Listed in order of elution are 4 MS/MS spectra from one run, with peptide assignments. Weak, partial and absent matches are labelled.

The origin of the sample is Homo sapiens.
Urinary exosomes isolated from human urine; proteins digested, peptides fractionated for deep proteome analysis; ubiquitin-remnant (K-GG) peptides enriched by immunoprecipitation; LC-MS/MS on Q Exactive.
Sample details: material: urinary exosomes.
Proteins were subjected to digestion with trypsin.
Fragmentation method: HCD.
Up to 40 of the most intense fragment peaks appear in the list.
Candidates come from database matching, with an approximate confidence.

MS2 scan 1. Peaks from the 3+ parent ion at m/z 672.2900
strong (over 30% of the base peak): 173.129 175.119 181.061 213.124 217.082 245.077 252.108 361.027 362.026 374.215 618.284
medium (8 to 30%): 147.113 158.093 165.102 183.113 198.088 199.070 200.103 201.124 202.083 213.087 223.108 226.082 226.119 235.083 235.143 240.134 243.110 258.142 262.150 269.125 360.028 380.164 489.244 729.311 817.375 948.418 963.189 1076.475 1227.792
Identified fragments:
y1 175.119
y3 374.215
a2 217.082
int(NH) 252.108
b2 245.077
y5 618.284
int(SI-CO) 173.129
y1-NH3 158.093
y4 489.244
y8 948.418
int(SI) 201.124
y7 817.375
y6-NH3 729.311
y9 1076.475
int(AQ) 200.103
int(NHQ) 380.164
int(SI-H2O) 183.113
Candidate: DEN[+0.9840]QSINHQMAQEDAQR
Posterior probability: 0.35
Other candidates: DENQSIN[+0.9840]HQMAQEDAQR - 0.25; DENQ[+0.9840]SINHQMAQEDAQR - 0.20; DENQSINHQMAQEDAQR selected as M+1 - 0.10

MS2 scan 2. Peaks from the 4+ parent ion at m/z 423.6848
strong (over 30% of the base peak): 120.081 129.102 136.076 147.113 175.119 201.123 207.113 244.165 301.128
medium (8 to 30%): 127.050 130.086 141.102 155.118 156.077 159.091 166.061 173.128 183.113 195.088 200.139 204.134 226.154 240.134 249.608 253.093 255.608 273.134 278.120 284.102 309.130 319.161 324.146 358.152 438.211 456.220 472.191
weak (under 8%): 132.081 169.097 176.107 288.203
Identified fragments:
y1-H2O 129.102
immonium F 120.081
immonium Y 136.076
b2 301.128
y1 147.113
y3 319.161
y1-NH3 130.086
y2 204.134
immonium W 159.091
y4 456.220
int(HN[+0.9840]) 253.093
b3 358.152
y4-H2O 438.211
int(HG) 195.088
int(WH) 324.146
b4 472.191
a2 273.134
int(HGN) 309.130
Candidate: YHGNAGDSFTWHN[+0.9840]GK
Posterior probability: 0.99

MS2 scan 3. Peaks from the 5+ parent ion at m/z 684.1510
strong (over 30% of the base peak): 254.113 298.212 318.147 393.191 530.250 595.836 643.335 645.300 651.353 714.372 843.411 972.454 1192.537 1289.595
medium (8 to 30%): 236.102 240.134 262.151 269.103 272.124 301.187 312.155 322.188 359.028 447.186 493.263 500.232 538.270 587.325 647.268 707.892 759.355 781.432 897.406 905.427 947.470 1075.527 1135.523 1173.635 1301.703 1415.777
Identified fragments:
y4 530.250
y11 1289.595
y6 714.372
y7 843.411
y8 972.454
b13++ 651.353
y10 1192.537
y3 393.191
y11++ 645.300
y5 643.335
b3 298.212
int(PSS-H2O) 254.113
int(PGYE) 447.186
b13 1301.703
int(ALH) 322.188
y9 1135.523
y2 262.151
b10-H2O++ 493.263
int(PSSLD) 500.232
int(PSS) 272.124
b12 1173.635
b12++ 587.325
b14++ 707.892
int(PGYEEA) 647.268
Candidate: ILAVAHSHSSLGQLPSSLDTLPGYEEALHMSR
Posterior probability: 0.90

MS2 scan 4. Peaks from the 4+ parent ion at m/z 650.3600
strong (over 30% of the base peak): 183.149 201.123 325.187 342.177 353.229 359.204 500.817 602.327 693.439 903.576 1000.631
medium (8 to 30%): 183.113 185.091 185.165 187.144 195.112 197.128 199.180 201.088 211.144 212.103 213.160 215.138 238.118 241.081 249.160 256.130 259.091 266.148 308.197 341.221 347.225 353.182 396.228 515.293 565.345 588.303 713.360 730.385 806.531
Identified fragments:
y6 693.439
y9++ 500.817
y8 903.576
y9 1000.631
int(PVR) 353.229
a2 185.165
int(PSA-H2O) 238.118
y6++ 347.225
y3 341.221
b2 213.160
int(PPL) 308.197
int(PSAP) 353.182
int(PSA) 256.130
y7 806.531
y4++ 249.160
int(APP) 266.148
Candidate: VLAEMLTEEEVVPSAPPLPVRPPK
Posterior probability: 0.90